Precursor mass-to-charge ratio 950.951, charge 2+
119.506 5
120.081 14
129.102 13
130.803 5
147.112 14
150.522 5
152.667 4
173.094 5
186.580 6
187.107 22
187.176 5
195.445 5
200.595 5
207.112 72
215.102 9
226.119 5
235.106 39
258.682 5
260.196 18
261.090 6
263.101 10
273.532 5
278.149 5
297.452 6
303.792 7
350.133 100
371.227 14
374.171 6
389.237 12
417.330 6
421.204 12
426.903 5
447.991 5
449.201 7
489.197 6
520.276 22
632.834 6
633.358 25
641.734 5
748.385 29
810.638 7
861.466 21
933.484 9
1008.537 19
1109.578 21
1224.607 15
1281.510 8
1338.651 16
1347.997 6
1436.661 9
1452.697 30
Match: SFDVNNDTFLDLMELK
Assignment confidence: almost certain
Molecular formula: C84H129N19O29S | Bond coverage: 14 of 15 | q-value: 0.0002 | Residues the ladder does not order: S1-F2
Interpreted peaks:
119.506 5 unassigned
120.081 14 immonium F
129.102 13 y1-H2O
130.803 5 unassigned
147.112 14 y1
150.522 5 unassigned
152.667 4 unassigned
173.094 5 unassigned
186.580 6 unassigned
187.107 22 int. DV-CO
187.176 5 unassigned
195.445 5 unassigned
200.595 5 unassigned
207.112 72 a2
215.102 9 int. DV
226.119 5 unassigned
235.106 39 b2
258.682 5 unassigned
260.196 18 y2
261.090 6 int. ME
263.101 10 int. FD
273.532 5 unassigned
278.149 5 unassigned
297.452 6 unassigned
303.792 7 unassigned
350.133 100 b3
371.227 14 y3-H2O
374.171 6 int. LME
389.237 12 y3
417.330 6 unassigned
421.204 12 a4
426.903 5 unassigned
447.991 5 unassigned
449.201 7 b4
489.197 6 int. DLME
520.276 22 y4
632.834 6 unassigned
633.358 25 y5
641.734 5 unassigned
748.385 29 y6
810.638 7 unassigned
861.466 21 y7
933.484 9 unassigned
1008.537 19 y8
1109.578 21 y9
1224.607 15 y10
1281.510 8 unassigned
1338.651 16 y11
1347.997 6 unassigned
1436.661 9 unassigned
1452.697 30 y12

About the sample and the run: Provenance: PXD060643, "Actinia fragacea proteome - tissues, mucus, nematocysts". Species of origin: Actinia fragacea. The proteins were cleaved with trypsin. Mass spectrometer: Q Exactive HF.